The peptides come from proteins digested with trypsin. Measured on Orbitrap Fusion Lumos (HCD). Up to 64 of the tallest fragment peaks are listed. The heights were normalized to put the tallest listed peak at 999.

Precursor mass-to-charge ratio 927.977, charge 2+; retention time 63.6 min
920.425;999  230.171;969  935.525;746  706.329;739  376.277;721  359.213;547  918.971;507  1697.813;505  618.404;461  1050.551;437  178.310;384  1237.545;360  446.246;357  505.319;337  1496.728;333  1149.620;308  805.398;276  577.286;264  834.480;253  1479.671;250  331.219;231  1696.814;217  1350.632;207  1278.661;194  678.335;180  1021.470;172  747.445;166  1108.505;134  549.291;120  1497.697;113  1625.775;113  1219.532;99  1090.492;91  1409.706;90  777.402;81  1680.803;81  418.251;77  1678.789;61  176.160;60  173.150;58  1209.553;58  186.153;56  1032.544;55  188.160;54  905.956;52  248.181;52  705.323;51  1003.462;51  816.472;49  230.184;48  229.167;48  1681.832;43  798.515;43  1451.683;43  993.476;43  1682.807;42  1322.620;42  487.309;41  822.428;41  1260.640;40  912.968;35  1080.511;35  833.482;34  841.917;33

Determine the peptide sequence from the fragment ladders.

Precursor m/z 927.977, charge 2+, neutral mass 1853.939 Da.

In the y series, reading runs from the C-terminus and begins at water plus a proton (19.018):
y1 376.277: +357.259 = K(+229.16)
y2 505.319: +129.042 = E
y3 618.404: +113.085 = L/I
y4 747.445: +129.041 = E
y5 834.480: +87.035 = S
y6 935.525: +101.045 = T
y7 1050.551: +115.026 = D
y8 1149.620: +99.069 = V
y9 1278.661: +129.041 = E
y10 1409.706: +131.045 = M
y11 1496.728: +87.022 = S
Final y -> MH+: 358.22 = E with the terminal +229.16

Start at 1.007 (a proton) and follow the b series from the N-terminus:
b1 359.213: +358.206 = E with the terminal +229.16
b2 446.246: +87.033 = S
b3 577.286: +131.040 = M
b4 706.329: +129.043 = E
b5 805.398: +99.069 = V
b6 920.425: +115.027 = D
b7 1021.470: +101.045 = T
b8 1108.505: +87.035 = S
b9 1237.545: +129.040 = E
b10 1350.632: +113.087 = L/I
b11 1479.671: +129.039 = E
Going from the last b ion to the whole peptide (MH+ minus water): 357.27 = K(+229.16)

The matching sequence is (tmt)-ESMEVDTSELEK(tmt), which has a calculated mass of 1853.933 Da. The mass differences alone cannot distinguish L from I.

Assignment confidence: very strong
Ions assigned: cleaved tag = 230.171, a1 = 331.219, b1 = 359.213, y1 = 376.277, a2 = 418.251, b2 = 446.246, y2-H2O = 487.309, y2 = 505.319, a3 = 549.291, b3 = 577.286, y3 = 618.404, a4 = 678.335, b4 = 706.329, y4 = 747.445, a5 = 777.402, b5 = 805.398, y5-H2O = 816.472, y5 = 834.480, precursor-H2O^2 = 918.971, b6 = 920.425, y6 = 935.525, a7 = 993.476, b7-H2O = 1003.462, b7 = 1021.470, y7-H2O = 1032.544, y7 = 1050.551, a8 = 1080.511, b8-H2O = 1090.492, b8 = 1108.505, y8 = 1149.620, a9 = 1209.553, b9-H2O = 1219.532, b9 = 1237.545, y9 = 1278.661, b10 = 1350.632, y10 = 1409.706, a11 = 1451.683, b11 = 1479.671, y11 = 1496.728